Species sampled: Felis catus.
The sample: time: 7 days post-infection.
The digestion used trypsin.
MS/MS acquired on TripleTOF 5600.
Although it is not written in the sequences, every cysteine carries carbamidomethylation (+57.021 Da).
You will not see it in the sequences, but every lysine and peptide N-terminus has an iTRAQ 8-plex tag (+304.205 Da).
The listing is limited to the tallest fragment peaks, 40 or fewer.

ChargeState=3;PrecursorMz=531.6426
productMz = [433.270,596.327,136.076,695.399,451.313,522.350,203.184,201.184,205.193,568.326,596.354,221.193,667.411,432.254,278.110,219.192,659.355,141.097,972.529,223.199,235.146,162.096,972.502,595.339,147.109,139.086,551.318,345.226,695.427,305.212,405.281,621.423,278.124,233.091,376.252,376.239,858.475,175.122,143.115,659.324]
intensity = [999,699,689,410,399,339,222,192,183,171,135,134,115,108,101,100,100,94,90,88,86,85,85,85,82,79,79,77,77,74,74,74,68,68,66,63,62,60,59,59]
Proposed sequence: QYVYNVAK [0.99]
Modifications: only the fixed ones; Formula: C60[13C]14H117N17[15N]2O19; Intensity explained: 63%; Cleavages seen: 7 of 7; Protein match: Isovaleryl-CoA dehydrogenase, mitochondrial (IVD, A0ABI7Y7Z3); Taxon: Felis catus
Labelled peaks:
451.313,y1+
522.350,y2+
621.423,y3+
433.270,b1+
596.327,b2+
695.399,b3+
858.475,b4+
972.502,b5+
405.281,a1+
568.326,a2+
667.411,a3+
278.110,int YN
136.076,immonium Y
305.212,cleaved tag